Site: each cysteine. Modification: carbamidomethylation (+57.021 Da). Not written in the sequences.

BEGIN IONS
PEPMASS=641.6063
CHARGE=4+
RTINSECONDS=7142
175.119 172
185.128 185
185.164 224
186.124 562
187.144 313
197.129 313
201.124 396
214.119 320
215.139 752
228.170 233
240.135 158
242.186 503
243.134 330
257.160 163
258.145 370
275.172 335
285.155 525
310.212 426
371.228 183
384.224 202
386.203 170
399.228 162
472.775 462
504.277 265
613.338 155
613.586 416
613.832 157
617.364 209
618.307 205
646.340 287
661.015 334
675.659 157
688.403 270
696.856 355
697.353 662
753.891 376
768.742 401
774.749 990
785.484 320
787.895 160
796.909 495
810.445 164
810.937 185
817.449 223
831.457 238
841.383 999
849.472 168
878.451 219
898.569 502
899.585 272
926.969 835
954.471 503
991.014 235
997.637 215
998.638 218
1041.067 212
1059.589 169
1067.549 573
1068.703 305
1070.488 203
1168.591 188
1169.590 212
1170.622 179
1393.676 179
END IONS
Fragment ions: 774.749 = y20+++; 926.969 = y16++; 242.186 = b2; 796.909 = y14++; 472.775 = y8++; 613.586 = y21++++ isotope; 258.145 = y2-NH3; 696.856 = y12++; 275.172 = y2; 661.015 = y17+++; 646.340 = y5; 688.403 = b12++; 831.457 = y7; 991.014 = y17++; 817.449 = y21+++; 878.451 = y15++; 618.307 = y16+++; 371.228 = b3; 386.203 = y3-H2O; 810.445 = b14++; 257.160 = y2-H2O; 613.832 = y21++++ 2nd isotope; 613.338 = y21++++
Shortlist:
1. LKEIVKPYSIGFEDLGKEIEQK: 99%
Modified residues: none; Formula: C118H191N27O36; Monoisotopic mass: 2562.3945 Da; Share of listed intensity explained: 37%; Bond coverage: 13 of 21; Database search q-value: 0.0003; Protein's organism: Aquifex aeolicus; Order taken from the database: I4-V5, S9-I10, G11-F12, E13-D14, G16-K17, E18-E20, Q21-K22

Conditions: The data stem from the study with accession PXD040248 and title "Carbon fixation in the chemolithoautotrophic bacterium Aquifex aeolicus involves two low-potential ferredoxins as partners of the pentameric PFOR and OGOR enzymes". The sample was obtained from Aquifex aeolicus. The sample: strain: VF5; material: cells; medium: SME mineral medium with H2/CO2 and thiosulfate; time: late exponential phase; extract: soluble fraction. The proteins had been digested by trypsin. The instrument in this experiment was Q Exactive; ions were fragmented by HCD.